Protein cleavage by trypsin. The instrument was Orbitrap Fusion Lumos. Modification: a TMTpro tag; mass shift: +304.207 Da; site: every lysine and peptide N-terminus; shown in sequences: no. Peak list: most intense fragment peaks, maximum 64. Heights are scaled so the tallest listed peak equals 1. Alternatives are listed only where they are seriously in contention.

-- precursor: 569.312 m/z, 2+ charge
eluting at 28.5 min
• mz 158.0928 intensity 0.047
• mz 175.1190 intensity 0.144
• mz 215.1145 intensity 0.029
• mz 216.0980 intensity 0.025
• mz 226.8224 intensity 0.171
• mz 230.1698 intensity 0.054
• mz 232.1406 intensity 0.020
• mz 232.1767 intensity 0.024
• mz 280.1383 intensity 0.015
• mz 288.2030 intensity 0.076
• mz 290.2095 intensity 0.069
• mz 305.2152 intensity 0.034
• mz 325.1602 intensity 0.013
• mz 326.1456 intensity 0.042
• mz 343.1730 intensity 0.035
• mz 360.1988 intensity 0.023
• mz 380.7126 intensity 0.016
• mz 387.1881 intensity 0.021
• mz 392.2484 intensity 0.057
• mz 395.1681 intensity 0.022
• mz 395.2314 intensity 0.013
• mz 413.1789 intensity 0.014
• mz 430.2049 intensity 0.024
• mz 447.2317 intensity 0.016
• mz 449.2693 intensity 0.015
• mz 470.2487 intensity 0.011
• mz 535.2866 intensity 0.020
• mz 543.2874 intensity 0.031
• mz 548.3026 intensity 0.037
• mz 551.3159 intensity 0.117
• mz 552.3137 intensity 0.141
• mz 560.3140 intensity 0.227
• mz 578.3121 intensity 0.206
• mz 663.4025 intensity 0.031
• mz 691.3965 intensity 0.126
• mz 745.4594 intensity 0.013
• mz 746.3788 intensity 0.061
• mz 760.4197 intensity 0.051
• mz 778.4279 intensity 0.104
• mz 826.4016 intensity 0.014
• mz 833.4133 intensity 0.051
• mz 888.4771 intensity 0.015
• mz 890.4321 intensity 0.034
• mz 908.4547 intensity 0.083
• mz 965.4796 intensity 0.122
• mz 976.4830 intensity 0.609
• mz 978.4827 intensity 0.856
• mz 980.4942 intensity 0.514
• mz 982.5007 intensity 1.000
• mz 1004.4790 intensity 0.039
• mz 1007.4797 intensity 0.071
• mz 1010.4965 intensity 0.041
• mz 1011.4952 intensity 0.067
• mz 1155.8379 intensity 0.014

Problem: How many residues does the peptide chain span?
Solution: Its length is 8 residues.

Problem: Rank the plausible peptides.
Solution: SGELSQGR (confident)

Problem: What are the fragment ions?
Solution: 158.0928 y1-NH3, 175.1190 y1, 215.1145 y2-NH3, 232.1406 y2, 305.2152 intact tag, 343.1730 y3-NH3, 360.1988 y3, 387.1881 internal-GELS, 392.2484 b1, 430.2049 y4-NH3, 447.2317 y4, 449.2693 b2, 543.2874 y5-NH3, 560.3140 y5, 578.3121 b3, 663.4025 a4, 691.3965 b4, 746.3788 y7, 760.4197 b5-H2O, 778.4279 b5, 888.4771 b6-H2O

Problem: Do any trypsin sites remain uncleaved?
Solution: Missed cleavages: none.

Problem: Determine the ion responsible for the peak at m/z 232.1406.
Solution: You are looking at y2 at m/z 232.1406, which corresponds to the last 2 residues (GR), charge 1+.

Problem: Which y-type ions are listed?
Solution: y1, y2, y3, y4, y5 and y7.